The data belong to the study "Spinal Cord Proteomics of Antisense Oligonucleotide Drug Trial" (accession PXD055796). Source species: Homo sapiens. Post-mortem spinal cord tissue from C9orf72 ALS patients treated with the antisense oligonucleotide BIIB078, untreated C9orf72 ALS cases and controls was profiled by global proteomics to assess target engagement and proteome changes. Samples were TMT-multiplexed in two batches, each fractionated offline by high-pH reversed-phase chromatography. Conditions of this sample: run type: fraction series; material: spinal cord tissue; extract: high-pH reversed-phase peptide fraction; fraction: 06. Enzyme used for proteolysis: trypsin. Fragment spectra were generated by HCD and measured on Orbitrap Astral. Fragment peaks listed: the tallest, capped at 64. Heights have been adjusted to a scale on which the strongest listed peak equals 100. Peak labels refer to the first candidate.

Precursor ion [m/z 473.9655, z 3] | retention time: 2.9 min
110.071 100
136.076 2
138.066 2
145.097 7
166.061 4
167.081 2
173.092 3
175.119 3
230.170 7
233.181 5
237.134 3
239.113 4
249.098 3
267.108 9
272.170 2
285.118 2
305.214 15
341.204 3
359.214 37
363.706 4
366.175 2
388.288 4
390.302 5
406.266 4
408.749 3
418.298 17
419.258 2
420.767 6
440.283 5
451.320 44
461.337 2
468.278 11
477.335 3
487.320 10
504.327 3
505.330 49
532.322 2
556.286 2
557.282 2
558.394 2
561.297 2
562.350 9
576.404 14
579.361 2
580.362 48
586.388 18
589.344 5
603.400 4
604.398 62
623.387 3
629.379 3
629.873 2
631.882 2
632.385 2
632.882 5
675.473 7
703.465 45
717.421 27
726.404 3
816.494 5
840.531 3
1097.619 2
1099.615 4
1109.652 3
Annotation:
110.071,immonium H
237.134,internal-VH
239.113,internal-HE-CO
249.098,internal-HE-H2O
267.108,internal-HE
305.214,whole tag
359.214,y3 2+
366.175,internal-VHE
390.302,a1
408.749,y4 2+
418.298,b1
420.767,b5 2+
451.320,y1
477.335,a2
487.320,b2-H2O
505.330,b2
562.350,y2-H2O
576.404,a3
580.362,y2
586.388,b3-H2O
604.398,b3
675.473,a4
703.465,b4
717.421,y3
816.494,y4
840.531,b5
Candidates, best first:
1) (tmtpro)-LSVVHEK(tmtpro) (confidence 0.99)
Formula: C52[13C]14H112N12[15N]4O17
Calculated mass: 1418.8742 Da
Bond coverage: 6 of 6
Source protein: Calpastatin (CAST, P20810)
Protein positions: 44-50
Protein's organism: Homo sapiens
Precursor neutral mass: 1418.875 Da
Stretches of unproven order: none